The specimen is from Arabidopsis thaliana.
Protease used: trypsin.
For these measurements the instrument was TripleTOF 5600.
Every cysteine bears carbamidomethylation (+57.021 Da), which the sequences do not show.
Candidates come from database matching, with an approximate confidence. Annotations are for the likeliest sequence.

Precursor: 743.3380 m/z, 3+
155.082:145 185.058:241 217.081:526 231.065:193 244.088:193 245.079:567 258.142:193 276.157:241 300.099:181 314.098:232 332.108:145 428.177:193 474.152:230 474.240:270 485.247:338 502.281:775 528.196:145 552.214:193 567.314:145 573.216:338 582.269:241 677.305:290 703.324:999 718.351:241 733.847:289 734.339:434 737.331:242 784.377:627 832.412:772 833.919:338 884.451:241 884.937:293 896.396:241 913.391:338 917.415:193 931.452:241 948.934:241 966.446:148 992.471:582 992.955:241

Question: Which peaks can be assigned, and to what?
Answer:
| m/z | ion |
|---|---|
| 276.157 | y2 |
| 703.324 | y6 |
| 917.415 | y8 |
| 677.305 | y12++ |
| 733.847 | y13++ |
| 784.377 | y14++ |
| 833.919 | y15++ |
| 884.451 | y16++ |
| 948.934 | y17++ |
| 992.471 | y18++ |
| 245.079 | b2 |
| 332.108 | b3 |
| 258.142 | y2-H2O |
| 314.098 | b3-H2O |
| 217.081 | a2 |
| 737.331 | prec-H2O+++ |
| 428.177 | PTND internal |
| 734.339 | y13++ isotope |

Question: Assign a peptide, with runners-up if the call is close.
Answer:
* DESETVTINGHQDVPTNDEK [0.99]